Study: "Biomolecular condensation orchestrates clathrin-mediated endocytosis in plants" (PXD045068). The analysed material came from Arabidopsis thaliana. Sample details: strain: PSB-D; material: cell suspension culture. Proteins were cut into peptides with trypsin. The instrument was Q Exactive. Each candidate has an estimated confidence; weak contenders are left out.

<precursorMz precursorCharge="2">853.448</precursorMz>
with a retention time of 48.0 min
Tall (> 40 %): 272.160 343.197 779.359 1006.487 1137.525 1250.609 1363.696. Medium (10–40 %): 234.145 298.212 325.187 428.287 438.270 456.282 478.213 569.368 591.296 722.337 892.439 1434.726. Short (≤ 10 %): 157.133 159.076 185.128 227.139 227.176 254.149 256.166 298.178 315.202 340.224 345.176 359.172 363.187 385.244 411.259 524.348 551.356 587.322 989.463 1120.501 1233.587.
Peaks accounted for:
- y2 +SK, 234.145
- y3 +E, 363.187
- y4 +D, 478.213
- y5 +I, 591.296
- y6 +M, 722.337
- y7 +G, 779.359
- y8 +L, 892.439
- y9 +N, 1006.487
- y10 +M, 1137.525
- y11 +L, 1250.609
- y12 +I, 1363.696
- y13 +A, 1434.726
- b2 +SA, 159.076
- b3 +L, 272.160
- b4 +A, 343.197
- b5 +I, 456.282
- b6 +L, 569.368
- y3-H2O, 345.176
- y9-NH3, 989.463
- y10-NH3, 1120.501
- y11-NH3, 1233.587
- b3-H2O, 254.149
- b4-H2O, 325.187
- b5-H2O, 438.270
- b6-H2O, 551.356
- a4, 315.202
- a5, 428.287
- int. AL-CO, 157.133
- int. AL, 185.128
- int. IL, 227.176
- int. ALA, 256.166
- int. LAI, 298.212
- int. LMN, 359.172
Best hit: SALAILMNLGMIDESK - firm
Modified residues: none
Calculated mass: 1704.8790 Da
Neutral mass: 1704.881 Da
Order taken from the database: S1-A2, S15-K16